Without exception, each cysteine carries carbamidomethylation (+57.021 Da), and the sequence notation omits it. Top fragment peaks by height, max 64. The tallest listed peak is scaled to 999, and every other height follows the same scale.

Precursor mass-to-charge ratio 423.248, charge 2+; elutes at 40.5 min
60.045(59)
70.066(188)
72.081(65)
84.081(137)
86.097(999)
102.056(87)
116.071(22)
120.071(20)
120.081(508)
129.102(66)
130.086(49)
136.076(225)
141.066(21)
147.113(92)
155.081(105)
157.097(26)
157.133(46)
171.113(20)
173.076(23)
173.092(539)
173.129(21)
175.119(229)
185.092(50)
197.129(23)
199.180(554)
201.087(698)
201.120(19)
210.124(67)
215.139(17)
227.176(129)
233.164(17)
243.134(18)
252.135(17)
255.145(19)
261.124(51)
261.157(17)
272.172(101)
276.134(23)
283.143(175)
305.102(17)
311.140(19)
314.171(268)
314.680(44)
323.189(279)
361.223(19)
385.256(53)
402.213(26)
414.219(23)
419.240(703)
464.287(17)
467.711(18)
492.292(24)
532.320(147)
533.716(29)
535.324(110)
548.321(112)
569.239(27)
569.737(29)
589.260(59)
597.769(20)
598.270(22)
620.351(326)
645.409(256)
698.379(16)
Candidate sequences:
  AELIPFR [more likely than not, 80%]
Ions assigned: immonium L/I = 86.097 | y3 = 419.240 | b2 = 201.087 | int. LI-28 = 199.180 | a2 = 173.092 | immonium F = 120.081 | b3 = 314.171 | y5 = 645.409 | y1 = 175.119 | immonium P = 70.066 | y4 = 532.320 | int. LI = 227.176 | immonium E = 102.056 | y3-17 = 402.213 | int. EL = 243.134 | int. EL-28 = 215.139

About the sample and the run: The sample material stems from Psylliodes chrysocephalus. The digest was prepared with trypsin. Instrument = Q Exactive; fragmentation = HCD.